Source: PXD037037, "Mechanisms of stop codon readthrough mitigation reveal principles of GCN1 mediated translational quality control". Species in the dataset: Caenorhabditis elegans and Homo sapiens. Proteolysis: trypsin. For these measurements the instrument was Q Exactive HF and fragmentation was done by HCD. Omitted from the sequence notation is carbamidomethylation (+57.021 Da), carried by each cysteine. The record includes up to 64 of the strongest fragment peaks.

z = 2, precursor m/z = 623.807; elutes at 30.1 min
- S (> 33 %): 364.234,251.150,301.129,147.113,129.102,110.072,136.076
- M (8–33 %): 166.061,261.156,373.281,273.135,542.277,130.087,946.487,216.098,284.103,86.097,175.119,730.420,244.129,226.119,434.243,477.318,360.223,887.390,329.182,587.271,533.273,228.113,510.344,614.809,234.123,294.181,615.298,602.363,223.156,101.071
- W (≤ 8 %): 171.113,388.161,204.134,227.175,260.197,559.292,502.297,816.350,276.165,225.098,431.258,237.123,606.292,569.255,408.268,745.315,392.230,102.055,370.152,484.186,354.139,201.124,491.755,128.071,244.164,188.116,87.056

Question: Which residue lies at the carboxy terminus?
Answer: K (lysine).

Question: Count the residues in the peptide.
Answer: 11 amino acid residues.

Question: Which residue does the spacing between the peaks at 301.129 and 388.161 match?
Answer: The residue matching the gap of 87.032 is serine (S), residue mass 87.032.

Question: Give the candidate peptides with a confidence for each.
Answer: YHSEVEAAVNK (99%)

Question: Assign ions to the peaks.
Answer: 147.11 = y1+, 261.16 = y2+, 360.22 = y3+, 431.26 = y4+, 502.30 = y5+, 730.42 = y7+, 946.49 = y9+, 542.28 = y10++, 301.13 = b2+, 388.16 = b3+, 745.32 = b6+, 816.35 = b7+, 887.39 = b8+, 129.10 = y1-H2O+, 130.09 = y1-NH3+, 244.13 = y2-NH3+, 533.27 = y10-H2O++, 370.15 = b3-H2O+, 273.14 = a2+, 614.81 = precursor-H2O++, 615.30 = precursor-NH3++, 171.11 = AV internal, 225.10 = HS internal, 354.14 = HSE internal, 87.06 = imm N, 102.06 = imm E, 110.07 = imm H, 136.08 = imm Y

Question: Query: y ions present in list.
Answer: y1, y2, y3, y4, y5, y7, y9 and y10.

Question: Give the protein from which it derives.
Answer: Ferritin (ftn-2, Q9TYS3, Caenorhabditis elegans), residues 8 to 18.

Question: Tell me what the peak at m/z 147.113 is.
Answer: The signal at m/z 147.113 corresponds to y1+, namely the last residue (K), charge 1+.